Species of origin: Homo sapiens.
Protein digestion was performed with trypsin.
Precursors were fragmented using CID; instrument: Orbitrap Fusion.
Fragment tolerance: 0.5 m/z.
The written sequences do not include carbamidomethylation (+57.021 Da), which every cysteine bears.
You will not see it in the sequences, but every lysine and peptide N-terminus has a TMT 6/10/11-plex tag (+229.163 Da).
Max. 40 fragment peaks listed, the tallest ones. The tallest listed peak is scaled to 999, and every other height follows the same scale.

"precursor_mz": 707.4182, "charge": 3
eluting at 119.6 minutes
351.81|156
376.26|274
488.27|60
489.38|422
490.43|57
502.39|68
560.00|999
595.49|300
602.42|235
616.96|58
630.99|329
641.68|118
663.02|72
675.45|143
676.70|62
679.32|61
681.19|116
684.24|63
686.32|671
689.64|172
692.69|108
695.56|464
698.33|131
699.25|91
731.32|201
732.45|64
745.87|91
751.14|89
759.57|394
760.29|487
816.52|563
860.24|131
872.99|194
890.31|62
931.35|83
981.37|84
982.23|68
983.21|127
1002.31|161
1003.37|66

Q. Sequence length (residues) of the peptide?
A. The peptide has 13 residues.

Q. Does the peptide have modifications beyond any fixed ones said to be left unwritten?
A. No modification to report.

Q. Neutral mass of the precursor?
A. Taking the proton mass 1.00728 off the m/z and then multiplying by 3 gives 2119.233 Da.

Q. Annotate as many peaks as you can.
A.
- b6^2+, 560.00
- b9-18^2+, 686.32
- b11^2+, 816.52
- b10^2+, 760.29
- b9^2+, 695.56
- y2, 489.38
- b8^2+, 630.99
- b7^2+, 595.49
- y1, 376.26
- y3, 602.42
- y4, 731.32
- b12^2+, 872.99
- y7, 1002.31
- b2^2+, 351.81
- y5, 860.24
- y6, 931.35
- y4 13C, 732.45
- b2-18, 684.24
- b4, 890.31
- y2 13C, 490.43

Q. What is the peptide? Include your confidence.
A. KDSTLDAAEEIIK (confidence 99%)

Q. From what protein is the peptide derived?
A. Kynurenine--oxoglutarate transaminase 3 (KYAT3, Q6YP21), residues 435 to 447.

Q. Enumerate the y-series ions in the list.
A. y1, y2, y3, y4, y5, y6 and y7.